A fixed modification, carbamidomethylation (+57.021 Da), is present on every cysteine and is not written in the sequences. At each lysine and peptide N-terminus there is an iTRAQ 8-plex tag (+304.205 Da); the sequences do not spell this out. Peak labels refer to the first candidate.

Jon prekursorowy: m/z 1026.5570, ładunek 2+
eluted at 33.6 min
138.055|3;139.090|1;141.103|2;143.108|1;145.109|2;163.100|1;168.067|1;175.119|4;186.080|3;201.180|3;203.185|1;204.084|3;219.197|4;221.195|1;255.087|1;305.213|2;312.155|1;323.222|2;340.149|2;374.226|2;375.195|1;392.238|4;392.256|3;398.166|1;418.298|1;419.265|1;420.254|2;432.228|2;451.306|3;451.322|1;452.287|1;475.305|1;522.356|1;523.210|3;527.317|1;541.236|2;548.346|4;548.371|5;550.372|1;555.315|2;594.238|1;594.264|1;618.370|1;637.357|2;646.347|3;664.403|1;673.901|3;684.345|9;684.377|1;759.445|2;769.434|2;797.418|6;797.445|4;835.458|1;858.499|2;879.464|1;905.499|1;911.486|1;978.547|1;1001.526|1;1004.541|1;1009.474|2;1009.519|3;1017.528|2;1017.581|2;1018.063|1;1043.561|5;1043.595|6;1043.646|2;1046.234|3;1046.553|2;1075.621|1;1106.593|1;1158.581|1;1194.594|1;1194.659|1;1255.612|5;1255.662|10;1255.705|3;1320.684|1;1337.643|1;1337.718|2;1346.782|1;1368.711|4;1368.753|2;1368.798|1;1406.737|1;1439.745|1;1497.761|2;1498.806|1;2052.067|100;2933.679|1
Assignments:
175.119	y1
375.195	y3
432.228	y4
646.347	y6
759.445	y7
858.499	y8
1043.595	y10
1255.662	y12
1368.753	y13
392.238	b1
555.315	b2
684.345	b3
797.445	b4
1009.519	b6
1194.594	b8
1406.737	b10
527.317	a2
769.434	a4
1017.528	parent-H2O²⁺
305.213	whole tag
Leading candidate: SYELPDGQVITIGAER (confident)
Molecular formula: C83[13C]7H146N23[15N]O30
Theoretical neutral mass: 2051.0842 Da
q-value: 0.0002
Order taken from the database: P5-D6, G7-Q8, T11-I12, A14-E15

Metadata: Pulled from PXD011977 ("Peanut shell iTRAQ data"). Source species: Arachis hypogaea. Experimental condition: run type: fraction series; material: shell; extract: high-pH reversed-phase peptide fraction; itraq channels: mixed treatment conditions. Digestion: trypsin. The data come from TripleTOF 5600.